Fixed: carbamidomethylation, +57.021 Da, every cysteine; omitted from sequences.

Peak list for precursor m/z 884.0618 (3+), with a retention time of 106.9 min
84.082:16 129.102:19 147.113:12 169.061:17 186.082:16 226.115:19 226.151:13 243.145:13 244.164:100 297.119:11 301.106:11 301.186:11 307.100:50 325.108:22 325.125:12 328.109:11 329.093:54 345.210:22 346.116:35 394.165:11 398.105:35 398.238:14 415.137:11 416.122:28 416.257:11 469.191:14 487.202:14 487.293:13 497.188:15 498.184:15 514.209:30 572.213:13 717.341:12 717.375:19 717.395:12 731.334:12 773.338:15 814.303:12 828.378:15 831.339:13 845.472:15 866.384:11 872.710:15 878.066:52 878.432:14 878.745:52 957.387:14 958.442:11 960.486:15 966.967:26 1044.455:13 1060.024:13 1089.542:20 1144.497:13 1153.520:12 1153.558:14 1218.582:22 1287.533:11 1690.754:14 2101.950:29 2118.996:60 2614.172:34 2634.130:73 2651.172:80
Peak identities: y1 = 147.11, y2 = 244.16, y4 = 416.26, y5 = 487.29, y7 = 717.38, y8 = 845.47, y9 = 960.49, y10 = 1089.54, y11 = 1218.58, y15 = 1690.75, y17^2 = 966.97, y19 = 2119.00, b3 = 346.12, y1-18 = 129.10, y4-18 = 398.24, y17-17^2 = 958.44, y19-17 = 2101.95, b2-17 = 169.06, b3-18 = 328.11, b3-17 = 329.09, b4-18 = 415.14, b4-17 = 416.12, b5-18 = 514.21, b6-17 = 572.21, b8-18 = 814.30, b10-17 = 1044.46, b12-17 = 1287.53, precursor-18^3 = 878.07, int. NK = 243.15, imm(K-17) = 84.08
ID: QGCSVGENKTENQEEDKTEATAPK, 99%
Modified residues: only the fixed ones
Calculated mass: 2649.1824 Da
Intensity explained: 50%
Backbone bonds with an ion: 13 of 23
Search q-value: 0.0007
Organism: Helicobacter pylori
Neutral mass: 2649.164 Da

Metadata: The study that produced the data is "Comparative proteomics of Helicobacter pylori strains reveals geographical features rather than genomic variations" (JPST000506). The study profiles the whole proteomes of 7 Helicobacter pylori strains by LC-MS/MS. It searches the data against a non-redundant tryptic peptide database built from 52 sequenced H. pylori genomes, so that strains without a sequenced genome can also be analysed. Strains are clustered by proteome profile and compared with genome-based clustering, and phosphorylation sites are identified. Recorded for this sample: organism: Helicobacter pylori. Proteins were proteolysed with trypsin.